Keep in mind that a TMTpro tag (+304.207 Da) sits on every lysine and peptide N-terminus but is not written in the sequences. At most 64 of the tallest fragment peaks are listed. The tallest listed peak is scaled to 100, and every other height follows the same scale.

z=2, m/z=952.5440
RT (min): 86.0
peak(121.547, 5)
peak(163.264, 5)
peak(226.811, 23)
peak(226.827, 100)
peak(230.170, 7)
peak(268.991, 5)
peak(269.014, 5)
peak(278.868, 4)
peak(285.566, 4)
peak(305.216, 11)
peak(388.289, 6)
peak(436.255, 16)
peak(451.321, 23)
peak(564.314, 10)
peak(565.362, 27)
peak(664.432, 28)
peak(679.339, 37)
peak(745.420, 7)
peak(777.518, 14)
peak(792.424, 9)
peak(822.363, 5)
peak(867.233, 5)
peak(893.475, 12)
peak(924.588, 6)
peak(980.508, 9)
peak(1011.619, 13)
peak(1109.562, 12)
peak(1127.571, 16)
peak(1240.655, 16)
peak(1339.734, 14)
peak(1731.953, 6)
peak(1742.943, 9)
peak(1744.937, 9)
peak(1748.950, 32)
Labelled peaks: 451.32 -> y1 +K, 565.36 -> y2 +N, 664.43 -> y3 +V, 777.52 -> y4 +I, 924.59 -> y5 +F, 1011.62 -> y6 +S, 436.26 -> b1 +M, 564.31 -> b2 +Q, 679.34 -> b3 +D, 792.42 -> b4 +L, 893.48 -> b5 +T, 980.51 -> b6 +S, 1127.57 -> b7 +F, 1240.66 -> b8 +I, 1339.73 -> b9 +V, 1109.56 -> b7-H2O, 305.22 -> intact tag
Peptide matches: {"MQDLTSFIVNK": "99%"}
Modifications: only the fixed ones; Molecular formula: C73[13C]14H144N16[15N]4O24S; Calculated mass: 1903.0734 Da; Share of listed intensity explained: 54%; Bond coverage: 10 of 10; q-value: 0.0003; Neutral mass: 1903.073 Da

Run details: The sample was digested using trypsin. Source instrument: Orbitrap Fusion Lumos.